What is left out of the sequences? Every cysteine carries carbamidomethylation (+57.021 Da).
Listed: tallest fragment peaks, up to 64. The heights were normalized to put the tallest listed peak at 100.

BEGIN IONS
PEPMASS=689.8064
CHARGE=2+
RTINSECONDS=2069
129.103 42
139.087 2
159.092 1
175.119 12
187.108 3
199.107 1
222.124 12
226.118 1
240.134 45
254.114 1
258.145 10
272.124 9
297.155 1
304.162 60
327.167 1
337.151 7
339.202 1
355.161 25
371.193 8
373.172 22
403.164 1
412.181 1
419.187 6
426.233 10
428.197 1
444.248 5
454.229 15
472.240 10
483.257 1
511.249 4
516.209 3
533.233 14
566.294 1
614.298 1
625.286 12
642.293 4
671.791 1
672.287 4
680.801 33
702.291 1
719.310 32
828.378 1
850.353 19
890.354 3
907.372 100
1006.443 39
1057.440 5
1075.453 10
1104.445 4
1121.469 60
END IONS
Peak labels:
- 175.119: y1
- 304.162: y2
- 419.187: y3
- 533.233: y4
- 719.310: y5
- 850.353: y6
- 907.372: y7
- 1006.443: y8
- 1121.469: y9
- 625.286: y10++
- 258.145: b2
- 373.172: b3
- 472.240: b4
- 1075.453: b9
- 516.209: y4-NH3
- 702.291: y5-NH3
- 890.354: y7-NH3
- 1104.445: y9-NH3
- 240.134: b2-H2O
- 355.161: b3-H2O
- 454.229: b4-H2O
- 511.249: b5-H2O
- 642.293: b6-H2O
- 828.378: b7-H2O
- 1057.440: b9-H2O
- 444.248: a4
- 680.801: p-H2O++
- 272.124: int DVG
- 403.164: int DVGM
- 159.092: immonium W
Possible identities:
1) EKDVGMWNDER - 0.99
Chemical formula: C57H87N17O21S; Theoretical neutral mass: 1377.5983 Da; Error: -0.0 ppm; Intensity explained: 85%; Backbone bonds with an ion: 10 of 10; Protein: E-selectin (SELE, P16581); Measured neutral mass: 1377.598 Da

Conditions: Taxonomy: Homo sapiens. Proteins were proteolysed with trypsin. MS/MS fragmentation: HCD.